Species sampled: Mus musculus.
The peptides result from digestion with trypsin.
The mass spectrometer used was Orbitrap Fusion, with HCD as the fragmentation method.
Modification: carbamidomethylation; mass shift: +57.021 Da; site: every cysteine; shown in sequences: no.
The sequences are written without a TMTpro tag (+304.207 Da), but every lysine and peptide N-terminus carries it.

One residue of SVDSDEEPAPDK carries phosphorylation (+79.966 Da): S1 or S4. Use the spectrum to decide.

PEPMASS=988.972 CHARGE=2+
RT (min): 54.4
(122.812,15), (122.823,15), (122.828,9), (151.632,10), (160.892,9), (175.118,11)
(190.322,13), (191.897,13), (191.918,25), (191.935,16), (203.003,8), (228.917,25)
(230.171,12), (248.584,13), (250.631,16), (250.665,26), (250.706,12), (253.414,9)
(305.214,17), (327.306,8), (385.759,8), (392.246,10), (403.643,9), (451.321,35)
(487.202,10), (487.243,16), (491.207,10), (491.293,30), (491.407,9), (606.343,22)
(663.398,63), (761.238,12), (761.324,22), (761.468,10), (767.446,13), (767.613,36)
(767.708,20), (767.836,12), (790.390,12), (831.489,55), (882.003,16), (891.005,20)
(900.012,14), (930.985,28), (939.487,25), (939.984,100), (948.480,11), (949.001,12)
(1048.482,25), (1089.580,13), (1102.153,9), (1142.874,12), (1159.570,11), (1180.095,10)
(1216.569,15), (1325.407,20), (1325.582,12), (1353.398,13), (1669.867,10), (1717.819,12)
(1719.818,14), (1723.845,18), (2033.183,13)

For b1 at 392.246 and b3 at 606.343, S4 gives a match and placement on S1 gives none. The location is S4: SVDS[Phospho]DEEPAPDK.

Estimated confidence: 0.99
Ion assignments: 305.214 (whole tag), 392.246 (b1), 451.321 (y1), 606.343 (b3), 663.398 (y3), 790.390 (b5-H3PO4), 831.489 (y5), 939.984 (precursor-H3PO4 2+), 1048.482 (b7-H3PO4), 1089.580 (y7), 1216.569 (b9-H3PO4)